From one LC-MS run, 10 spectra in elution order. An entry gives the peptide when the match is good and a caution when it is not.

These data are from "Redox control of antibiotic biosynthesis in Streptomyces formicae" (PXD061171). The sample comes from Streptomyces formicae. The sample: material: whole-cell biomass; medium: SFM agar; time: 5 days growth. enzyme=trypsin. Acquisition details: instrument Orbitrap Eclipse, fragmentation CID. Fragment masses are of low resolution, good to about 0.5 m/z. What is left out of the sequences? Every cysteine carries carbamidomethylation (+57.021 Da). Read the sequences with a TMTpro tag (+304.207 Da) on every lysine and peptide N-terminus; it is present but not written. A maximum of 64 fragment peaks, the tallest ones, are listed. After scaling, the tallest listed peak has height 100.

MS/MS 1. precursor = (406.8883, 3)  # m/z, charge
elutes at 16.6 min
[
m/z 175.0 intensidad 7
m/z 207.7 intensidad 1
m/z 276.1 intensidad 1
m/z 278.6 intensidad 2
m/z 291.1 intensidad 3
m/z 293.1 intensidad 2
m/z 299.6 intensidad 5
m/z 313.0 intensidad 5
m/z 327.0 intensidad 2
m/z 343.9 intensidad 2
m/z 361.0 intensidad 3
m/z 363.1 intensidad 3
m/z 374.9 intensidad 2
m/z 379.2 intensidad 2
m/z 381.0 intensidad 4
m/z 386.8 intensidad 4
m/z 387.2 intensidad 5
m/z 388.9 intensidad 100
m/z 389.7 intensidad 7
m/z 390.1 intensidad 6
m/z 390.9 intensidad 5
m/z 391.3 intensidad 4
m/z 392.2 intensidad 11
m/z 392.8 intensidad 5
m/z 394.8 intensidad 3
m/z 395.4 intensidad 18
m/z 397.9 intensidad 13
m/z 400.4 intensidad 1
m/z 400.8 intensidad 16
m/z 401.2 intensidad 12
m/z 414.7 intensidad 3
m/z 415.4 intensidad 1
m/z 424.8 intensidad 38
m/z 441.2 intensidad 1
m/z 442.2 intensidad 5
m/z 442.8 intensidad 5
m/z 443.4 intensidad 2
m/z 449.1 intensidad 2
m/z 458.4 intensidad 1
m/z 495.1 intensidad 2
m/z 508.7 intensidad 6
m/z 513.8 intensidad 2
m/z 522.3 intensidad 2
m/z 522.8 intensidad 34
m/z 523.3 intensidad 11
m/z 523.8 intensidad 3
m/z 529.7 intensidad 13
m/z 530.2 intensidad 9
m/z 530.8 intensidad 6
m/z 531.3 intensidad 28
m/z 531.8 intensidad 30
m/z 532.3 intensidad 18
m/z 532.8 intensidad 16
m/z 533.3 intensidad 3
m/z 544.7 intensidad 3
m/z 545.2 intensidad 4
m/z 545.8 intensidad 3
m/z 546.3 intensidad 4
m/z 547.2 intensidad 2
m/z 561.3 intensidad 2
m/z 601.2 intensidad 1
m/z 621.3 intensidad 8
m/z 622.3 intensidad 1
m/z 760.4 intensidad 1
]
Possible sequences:
1. HRTESER (50%)
Marked peaks:
388.9,y6^2
522.8,b6^2
400.8,precursor-18^3
621.3,y5
175.0,y1
442.2,b1
414.7,b4^2
622.3,y5 M+1

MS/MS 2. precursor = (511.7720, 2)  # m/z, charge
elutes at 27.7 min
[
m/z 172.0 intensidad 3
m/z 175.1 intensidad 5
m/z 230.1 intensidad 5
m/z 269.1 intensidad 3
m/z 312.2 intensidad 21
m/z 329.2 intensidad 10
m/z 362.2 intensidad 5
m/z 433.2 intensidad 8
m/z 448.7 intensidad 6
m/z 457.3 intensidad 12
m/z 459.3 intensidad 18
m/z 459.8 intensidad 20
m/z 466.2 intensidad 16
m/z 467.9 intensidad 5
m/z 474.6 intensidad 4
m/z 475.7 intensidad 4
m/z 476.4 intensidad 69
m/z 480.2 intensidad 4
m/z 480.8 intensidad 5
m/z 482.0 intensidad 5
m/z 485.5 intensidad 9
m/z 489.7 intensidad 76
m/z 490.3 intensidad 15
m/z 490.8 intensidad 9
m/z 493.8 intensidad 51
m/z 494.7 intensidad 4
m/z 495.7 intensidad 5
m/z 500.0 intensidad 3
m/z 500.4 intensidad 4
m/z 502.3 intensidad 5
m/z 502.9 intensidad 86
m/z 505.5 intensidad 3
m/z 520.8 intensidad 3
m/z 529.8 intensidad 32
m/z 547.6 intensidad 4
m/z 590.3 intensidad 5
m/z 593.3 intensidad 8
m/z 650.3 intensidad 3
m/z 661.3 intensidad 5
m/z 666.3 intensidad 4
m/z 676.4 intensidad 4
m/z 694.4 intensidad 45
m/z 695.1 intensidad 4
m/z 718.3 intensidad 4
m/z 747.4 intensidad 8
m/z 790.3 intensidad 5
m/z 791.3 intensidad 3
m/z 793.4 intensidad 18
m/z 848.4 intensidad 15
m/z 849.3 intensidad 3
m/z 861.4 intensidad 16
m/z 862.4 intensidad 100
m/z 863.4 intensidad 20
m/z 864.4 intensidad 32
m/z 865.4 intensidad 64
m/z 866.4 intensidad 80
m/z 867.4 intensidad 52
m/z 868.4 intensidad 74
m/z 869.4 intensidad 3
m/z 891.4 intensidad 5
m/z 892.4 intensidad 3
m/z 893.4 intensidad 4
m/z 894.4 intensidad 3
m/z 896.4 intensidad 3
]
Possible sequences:
1. GAGPCTR (60%)
Marked peaks:
502.9,precursor-18^2
848.4,b6
490.3,b3
747.4,b5
433.2,b2
362.2,b1
590.3,y5
661.3,y6
175.1,y1
849.3,b6 M+1

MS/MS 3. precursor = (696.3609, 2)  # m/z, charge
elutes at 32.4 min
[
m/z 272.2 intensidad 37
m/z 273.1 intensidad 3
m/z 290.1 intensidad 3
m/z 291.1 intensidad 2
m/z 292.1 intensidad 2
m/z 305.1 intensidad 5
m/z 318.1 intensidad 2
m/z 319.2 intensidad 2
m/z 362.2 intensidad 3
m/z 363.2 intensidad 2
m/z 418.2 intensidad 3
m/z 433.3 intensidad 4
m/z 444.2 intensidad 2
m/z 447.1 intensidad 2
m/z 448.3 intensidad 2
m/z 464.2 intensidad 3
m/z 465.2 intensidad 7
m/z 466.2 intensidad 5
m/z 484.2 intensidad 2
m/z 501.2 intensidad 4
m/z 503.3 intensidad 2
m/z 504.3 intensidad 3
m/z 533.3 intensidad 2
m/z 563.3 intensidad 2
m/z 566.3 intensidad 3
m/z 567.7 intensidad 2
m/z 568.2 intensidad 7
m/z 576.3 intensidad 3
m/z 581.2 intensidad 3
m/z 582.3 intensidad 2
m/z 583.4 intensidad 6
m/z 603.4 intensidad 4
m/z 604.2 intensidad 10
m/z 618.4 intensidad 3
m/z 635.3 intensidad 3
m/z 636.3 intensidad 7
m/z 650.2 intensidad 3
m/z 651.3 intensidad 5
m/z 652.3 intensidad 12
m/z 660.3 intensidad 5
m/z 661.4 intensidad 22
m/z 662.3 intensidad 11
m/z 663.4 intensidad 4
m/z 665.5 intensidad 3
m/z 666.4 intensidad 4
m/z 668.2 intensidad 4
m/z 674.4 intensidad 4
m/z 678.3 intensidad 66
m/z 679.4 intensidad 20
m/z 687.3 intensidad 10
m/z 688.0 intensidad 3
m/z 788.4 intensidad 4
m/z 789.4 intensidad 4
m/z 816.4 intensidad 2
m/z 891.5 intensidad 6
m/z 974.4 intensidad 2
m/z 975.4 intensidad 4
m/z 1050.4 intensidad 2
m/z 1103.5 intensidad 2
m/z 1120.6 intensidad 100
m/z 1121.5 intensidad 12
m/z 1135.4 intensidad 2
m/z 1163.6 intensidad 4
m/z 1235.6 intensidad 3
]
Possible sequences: unidentified

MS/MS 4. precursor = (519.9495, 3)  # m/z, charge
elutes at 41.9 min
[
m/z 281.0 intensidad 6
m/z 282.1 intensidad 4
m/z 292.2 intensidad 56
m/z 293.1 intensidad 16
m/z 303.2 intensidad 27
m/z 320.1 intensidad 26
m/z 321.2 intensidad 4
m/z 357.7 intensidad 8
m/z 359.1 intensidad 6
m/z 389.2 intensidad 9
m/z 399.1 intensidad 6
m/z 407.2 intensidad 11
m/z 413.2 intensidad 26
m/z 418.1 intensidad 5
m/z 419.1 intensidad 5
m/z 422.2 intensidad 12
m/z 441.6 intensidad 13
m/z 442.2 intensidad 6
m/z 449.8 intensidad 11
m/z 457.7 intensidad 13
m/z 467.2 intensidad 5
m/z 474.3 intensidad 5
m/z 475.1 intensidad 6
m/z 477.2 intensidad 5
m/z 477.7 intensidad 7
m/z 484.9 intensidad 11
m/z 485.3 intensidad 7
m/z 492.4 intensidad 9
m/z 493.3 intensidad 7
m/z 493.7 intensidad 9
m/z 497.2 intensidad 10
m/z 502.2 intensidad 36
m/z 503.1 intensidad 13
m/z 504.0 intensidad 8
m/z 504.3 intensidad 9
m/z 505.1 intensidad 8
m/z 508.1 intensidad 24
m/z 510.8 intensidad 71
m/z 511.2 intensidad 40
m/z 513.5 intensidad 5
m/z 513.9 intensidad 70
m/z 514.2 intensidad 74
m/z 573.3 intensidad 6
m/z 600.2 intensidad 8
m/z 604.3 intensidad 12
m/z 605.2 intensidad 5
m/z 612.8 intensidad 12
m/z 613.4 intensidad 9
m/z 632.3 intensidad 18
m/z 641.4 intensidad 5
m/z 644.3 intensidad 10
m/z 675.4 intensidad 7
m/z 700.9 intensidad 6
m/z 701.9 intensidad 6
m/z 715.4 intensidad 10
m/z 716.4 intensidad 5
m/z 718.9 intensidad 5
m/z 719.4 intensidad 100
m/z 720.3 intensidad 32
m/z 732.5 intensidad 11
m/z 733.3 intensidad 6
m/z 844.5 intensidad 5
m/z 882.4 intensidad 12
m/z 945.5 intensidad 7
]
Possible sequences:
1. NGHTEAAVDLAR (75%)
Marked peaks:
514.2,precursor-18^3
457.7,b6^2
422.2,b5^2
715.4,y7
644.3,y6
493.7,b7^2
613.4,b3
357.7,b4^2
600.2,b9^2
945.5,y9
573.3,y5
359.1,y3
474.3,y4
844.5,y8
716.4,y7 M+1

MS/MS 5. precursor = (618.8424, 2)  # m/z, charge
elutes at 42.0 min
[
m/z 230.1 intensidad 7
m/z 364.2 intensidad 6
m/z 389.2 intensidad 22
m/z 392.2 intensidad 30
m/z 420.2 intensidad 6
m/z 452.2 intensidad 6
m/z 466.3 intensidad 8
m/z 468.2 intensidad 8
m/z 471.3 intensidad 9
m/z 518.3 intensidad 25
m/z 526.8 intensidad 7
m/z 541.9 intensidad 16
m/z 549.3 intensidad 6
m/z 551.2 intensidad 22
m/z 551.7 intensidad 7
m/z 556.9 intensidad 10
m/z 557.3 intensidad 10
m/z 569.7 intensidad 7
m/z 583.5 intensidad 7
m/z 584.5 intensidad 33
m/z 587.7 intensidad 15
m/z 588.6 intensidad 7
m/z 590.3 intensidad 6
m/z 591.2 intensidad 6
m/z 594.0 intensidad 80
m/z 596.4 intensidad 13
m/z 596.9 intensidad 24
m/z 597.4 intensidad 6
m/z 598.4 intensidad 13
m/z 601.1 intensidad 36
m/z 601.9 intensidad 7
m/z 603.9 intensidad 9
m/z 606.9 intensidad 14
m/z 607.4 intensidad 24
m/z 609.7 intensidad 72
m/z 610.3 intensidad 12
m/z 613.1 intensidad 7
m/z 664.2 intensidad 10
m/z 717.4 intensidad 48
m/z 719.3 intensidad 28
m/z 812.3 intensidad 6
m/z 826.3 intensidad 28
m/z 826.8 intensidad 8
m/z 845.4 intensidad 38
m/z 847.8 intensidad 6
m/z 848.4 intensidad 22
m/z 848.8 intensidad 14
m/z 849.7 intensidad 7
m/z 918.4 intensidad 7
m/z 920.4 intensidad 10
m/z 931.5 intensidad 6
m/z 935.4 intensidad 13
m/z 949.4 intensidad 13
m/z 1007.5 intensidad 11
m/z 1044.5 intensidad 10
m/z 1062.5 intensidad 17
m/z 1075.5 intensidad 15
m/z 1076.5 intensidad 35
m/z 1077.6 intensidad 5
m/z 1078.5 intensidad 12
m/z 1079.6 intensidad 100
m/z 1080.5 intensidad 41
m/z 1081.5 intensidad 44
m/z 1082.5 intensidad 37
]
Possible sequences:
1. SPTEETLR (90%)
PTMs: only the fixed ones; Precursor mass error: +1.6 ppm
Marked peaks:
609.7,precursor-18^2
845.4,y7
392.2,b1
719.3,b4
518.3,y4
389.2,y3
848.4,b5
1062.5,b7
949.4,b6
1044.5,b7-18
471.3,b2-18
590.3,b3
931.5,b6-18
364.2,a1

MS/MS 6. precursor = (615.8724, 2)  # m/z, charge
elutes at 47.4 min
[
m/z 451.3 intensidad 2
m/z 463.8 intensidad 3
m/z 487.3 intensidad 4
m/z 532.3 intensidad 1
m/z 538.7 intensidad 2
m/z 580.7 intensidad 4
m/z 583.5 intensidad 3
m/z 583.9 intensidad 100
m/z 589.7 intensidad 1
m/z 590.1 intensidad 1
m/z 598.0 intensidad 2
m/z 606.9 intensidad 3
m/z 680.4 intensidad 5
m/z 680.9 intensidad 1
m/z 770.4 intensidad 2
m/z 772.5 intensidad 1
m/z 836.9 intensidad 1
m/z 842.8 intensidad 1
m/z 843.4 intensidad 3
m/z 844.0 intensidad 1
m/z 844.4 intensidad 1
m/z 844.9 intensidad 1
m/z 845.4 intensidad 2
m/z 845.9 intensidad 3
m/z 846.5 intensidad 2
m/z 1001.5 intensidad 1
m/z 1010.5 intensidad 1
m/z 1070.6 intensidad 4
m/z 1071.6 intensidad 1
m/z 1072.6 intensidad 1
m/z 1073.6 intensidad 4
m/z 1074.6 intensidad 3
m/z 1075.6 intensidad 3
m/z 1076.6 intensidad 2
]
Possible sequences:
1. RAPDVRGR (45%)
Marked peaks:
487.3,y4
606.9,precursor-18^2
843.4,b5

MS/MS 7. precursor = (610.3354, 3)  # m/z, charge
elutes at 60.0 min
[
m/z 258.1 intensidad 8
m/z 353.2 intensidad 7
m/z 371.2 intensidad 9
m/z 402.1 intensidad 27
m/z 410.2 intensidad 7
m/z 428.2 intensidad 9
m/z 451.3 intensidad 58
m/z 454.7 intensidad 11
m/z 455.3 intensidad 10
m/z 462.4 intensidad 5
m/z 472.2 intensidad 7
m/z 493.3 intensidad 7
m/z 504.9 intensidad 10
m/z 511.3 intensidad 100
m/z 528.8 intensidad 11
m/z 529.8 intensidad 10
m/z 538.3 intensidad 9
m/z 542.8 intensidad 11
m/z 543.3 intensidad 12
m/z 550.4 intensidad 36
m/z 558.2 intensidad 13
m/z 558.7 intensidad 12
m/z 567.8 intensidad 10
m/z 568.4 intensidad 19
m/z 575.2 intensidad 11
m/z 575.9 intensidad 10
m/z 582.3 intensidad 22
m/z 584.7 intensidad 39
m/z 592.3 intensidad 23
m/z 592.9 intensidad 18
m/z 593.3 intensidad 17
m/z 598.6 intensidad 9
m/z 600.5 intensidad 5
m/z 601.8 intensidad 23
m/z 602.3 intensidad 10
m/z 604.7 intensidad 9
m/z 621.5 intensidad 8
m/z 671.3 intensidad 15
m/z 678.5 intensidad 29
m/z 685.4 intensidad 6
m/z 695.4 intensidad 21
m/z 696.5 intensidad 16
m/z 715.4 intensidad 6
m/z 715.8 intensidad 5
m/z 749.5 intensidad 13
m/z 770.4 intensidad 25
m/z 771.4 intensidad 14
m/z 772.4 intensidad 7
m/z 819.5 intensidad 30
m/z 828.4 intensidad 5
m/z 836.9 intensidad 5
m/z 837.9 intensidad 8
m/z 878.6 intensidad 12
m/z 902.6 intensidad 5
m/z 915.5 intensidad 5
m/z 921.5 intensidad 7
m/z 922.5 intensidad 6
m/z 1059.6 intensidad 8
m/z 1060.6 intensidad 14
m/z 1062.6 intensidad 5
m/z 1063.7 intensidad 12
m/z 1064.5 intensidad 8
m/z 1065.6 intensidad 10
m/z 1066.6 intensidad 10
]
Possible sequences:
1. NYLPEHGTIVPER (40%)
Marked peaks:
582.3,b2
695.4,b3
558.2,b7^2
454.7,y8^2
567.8,y10^2
604.7,precursor-18^3
921.5,b5

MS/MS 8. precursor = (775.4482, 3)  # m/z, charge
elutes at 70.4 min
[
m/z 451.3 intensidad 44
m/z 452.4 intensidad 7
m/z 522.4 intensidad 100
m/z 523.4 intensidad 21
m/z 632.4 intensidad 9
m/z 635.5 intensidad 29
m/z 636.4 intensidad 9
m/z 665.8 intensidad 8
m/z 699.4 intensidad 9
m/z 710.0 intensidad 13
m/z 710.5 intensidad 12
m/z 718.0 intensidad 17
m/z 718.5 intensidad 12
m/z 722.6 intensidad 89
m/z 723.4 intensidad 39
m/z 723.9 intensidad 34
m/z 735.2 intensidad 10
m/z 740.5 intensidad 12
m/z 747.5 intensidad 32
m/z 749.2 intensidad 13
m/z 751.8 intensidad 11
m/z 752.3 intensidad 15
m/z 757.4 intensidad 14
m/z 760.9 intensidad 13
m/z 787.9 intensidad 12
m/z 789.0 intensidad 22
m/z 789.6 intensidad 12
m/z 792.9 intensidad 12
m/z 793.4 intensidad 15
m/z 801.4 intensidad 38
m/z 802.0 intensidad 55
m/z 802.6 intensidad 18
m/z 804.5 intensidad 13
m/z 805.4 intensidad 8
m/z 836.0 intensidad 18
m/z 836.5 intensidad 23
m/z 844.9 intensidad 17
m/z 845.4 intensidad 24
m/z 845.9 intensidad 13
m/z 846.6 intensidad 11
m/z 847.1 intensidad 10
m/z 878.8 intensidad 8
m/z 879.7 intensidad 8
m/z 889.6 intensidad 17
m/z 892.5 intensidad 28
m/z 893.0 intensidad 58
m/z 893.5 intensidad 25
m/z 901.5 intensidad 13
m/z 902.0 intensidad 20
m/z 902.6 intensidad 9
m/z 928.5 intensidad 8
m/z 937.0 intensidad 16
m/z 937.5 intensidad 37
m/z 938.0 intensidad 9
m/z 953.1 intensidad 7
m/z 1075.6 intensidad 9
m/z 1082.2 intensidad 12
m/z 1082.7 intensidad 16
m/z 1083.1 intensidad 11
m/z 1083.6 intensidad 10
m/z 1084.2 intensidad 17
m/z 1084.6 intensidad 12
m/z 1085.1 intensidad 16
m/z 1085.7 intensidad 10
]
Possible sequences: no confident match

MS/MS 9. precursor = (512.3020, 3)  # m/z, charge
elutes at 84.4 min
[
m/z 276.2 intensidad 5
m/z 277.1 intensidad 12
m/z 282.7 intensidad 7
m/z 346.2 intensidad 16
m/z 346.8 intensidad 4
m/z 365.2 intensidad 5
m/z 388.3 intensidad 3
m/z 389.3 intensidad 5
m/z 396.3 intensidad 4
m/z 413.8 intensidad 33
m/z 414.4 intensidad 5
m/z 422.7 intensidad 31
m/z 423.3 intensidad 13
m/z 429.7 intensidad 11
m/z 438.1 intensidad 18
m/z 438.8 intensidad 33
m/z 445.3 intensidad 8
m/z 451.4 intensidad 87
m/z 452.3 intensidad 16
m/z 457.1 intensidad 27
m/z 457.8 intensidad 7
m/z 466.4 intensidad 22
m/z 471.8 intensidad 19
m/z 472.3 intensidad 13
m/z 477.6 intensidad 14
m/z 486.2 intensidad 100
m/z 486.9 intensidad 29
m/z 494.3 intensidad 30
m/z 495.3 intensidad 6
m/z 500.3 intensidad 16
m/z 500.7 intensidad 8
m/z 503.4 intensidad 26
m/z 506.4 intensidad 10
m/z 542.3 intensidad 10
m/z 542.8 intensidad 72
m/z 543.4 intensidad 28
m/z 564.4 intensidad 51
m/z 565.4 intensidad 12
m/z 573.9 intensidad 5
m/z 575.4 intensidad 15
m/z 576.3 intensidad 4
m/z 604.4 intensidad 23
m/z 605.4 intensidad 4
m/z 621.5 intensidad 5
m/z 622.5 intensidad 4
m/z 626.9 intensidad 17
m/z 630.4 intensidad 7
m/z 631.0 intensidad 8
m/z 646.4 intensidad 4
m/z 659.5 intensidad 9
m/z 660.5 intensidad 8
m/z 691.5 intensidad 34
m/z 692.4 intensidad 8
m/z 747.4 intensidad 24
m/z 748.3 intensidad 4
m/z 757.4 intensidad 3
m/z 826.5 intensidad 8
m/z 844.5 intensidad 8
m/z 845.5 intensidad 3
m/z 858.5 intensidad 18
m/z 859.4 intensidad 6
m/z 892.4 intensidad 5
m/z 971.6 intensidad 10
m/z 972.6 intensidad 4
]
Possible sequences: no peptide assigned

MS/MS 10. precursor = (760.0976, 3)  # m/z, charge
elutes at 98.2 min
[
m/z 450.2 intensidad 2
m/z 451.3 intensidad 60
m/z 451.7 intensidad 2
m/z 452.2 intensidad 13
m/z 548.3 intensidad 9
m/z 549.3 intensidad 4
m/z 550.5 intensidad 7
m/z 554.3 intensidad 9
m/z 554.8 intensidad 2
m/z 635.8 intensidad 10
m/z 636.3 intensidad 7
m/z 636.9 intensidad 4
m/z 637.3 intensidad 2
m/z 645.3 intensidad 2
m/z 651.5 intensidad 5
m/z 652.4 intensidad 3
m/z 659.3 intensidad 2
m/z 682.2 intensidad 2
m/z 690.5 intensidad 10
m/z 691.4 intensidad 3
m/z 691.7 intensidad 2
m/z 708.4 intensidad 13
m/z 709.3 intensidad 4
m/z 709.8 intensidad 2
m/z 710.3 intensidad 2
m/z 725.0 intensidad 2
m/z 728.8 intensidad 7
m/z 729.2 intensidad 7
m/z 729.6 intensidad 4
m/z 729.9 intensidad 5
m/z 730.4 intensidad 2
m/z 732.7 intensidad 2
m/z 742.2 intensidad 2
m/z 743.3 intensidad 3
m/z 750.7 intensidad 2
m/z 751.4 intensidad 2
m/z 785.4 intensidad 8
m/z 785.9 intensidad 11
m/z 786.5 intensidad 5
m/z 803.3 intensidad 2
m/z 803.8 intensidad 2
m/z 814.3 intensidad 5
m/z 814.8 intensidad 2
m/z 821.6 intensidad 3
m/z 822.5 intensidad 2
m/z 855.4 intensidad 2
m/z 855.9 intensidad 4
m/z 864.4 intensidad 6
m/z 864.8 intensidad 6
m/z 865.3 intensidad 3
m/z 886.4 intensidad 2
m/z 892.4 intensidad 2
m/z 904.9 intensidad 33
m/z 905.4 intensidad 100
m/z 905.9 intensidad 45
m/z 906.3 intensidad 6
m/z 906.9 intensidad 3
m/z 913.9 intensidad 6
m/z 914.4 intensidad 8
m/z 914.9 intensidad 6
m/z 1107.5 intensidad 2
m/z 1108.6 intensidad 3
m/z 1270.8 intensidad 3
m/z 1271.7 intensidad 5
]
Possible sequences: none found